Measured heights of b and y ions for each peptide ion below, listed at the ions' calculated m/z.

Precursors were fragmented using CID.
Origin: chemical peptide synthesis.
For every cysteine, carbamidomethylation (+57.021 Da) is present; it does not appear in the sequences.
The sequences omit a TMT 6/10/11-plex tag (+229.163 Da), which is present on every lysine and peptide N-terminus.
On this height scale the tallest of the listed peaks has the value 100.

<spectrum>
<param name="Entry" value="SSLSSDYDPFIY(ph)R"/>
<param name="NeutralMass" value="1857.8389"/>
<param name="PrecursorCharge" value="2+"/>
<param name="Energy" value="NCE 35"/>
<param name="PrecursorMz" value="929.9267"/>
<mz>404.23 418.15 517.32 531.23 604.35 678.30 691.38 728.31 771.83 775.35 806.41 890.38 969.47 1053.44 1084.50 1168.47 1181.55 1255.50 1328.62 1342.54 1441.70 1542.65 1684.73</mz>
<relInt>2 2 4 1 2 4 2 1 2 100 24 53 3 11 85 2 1 2 1 2 2 1 2</relInt>
<ion>"b2" "y2" "b3" "y3" "b4" "y4" "b5" "y11^2" "y12^2" "y5" "b6" "y6" "b7" "y7" "b8" "y8" "b9" "y9" "b10" "y10" "b11" "y12" "b12"</ion>
</spectrum>

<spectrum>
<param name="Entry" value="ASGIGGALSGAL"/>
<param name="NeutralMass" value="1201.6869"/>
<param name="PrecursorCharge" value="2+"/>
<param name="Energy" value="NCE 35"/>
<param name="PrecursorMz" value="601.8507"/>
<mz>260.16 301.21 347.19 460.28 558.34 645.36 743.42 856.51 943.54 1000.56</mz>
<relInt>12 12 37 25 87 50 62 100 50 25</relInt>
<ion>"y3" "b1" "y4" "y5" "b4" "y8" "b7" "b8" "b9" "b10"</ion>
</spectrum>

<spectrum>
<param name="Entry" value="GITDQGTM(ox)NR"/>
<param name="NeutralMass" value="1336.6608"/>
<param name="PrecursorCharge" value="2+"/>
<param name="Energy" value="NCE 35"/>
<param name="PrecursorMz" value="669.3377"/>
<mz>287.19 400.28 501.32 594.27 616.35 722.33 744.41 801.43 837.35 902.48 938.40 1049.51 1051.48 1163.56</mz>
<relInt>3 6 4 3 100 45 7 3 2 5 5 2 1 2</relInt>
<ion>"b1" "b2" "b3" "y5" "b4" "y6" "b5" "b6" "y7" "b7" "y8" "b8" "y9" "b9"</ion>
</spectrum>

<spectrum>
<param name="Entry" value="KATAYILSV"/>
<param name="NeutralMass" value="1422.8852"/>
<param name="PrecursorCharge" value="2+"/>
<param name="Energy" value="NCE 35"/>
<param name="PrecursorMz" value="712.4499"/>
<mz>415.78 497.31 553.85 587.43 610.39 653.91 658.47 830.55 993.61 1106.70 1219.78</mz>
<relInt>5 40 82 1 100 53 1 2 5 6 2</relInt>
<ion>"b4^2" "b5^2" "b6^2" "b1" "b7^2" "b8^2" "b2" "b4" "b5" "b6" "b7"</ion>
</spectrum>